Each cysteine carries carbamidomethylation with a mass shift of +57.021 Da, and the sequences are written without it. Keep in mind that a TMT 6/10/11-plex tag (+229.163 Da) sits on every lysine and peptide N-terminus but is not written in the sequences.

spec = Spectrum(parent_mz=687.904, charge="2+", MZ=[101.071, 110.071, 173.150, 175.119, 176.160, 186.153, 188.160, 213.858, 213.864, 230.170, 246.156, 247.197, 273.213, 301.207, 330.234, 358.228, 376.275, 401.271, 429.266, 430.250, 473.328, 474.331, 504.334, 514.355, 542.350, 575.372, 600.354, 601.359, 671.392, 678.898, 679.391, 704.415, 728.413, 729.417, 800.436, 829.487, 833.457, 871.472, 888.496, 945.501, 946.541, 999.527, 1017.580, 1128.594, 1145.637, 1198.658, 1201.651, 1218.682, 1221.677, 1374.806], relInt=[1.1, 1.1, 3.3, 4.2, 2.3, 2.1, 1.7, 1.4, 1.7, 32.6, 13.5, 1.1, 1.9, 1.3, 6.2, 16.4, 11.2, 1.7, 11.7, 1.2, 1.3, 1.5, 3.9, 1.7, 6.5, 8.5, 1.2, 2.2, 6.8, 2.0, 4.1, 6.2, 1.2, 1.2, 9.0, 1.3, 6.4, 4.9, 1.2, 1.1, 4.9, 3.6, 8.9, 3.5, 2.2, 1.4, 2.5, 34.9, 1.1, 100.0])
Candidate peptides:
- QALEEAQK, almost certain, 99%
Chemical formula: C54[13C]8H105N13[15N]2O19 | Monoisotopic mass: 1373.7920 Da | Explained intensity: 73% | Bond coverage: 7 of 7 | Protein's organism: Homo sapiens | Measured neutral mass: 1373.793 Da | Order taken from the database: none
Assignments:
precursor: 1374.806
tag ion: 230.170
b1: 358.228
b2: 429.266
y1: 376.275
b5: 800.436
y7: 1017.580
y3: 575.372
b4: 671.392
b3: 542.350
y5: 833.457
a1: 330.234
y4: 704.415
b6: 871.472
y6: 946.541
precursor-NH3(2+): 679.391
y2: 504.334
b7: 999.527
precursor-H2O(2+): 678.898
a3: 514.355
a2: 401.271
Q immonium: 101.071

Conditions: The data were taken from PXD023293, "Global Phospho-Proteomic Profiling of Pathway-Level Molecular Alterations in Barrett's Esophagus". Biological source: Homo sapiens. Recorded for this sample: material: esophageal biopsy; multiplexed: Barrett's esophagus, paired adjacent normal and non-Barrett's control biopsies. enzyme=trypsin. MS instrument: Q Exactive HF-X. Where isotope peaks gave a fragment's charge, it was converted to its singly charged m/z.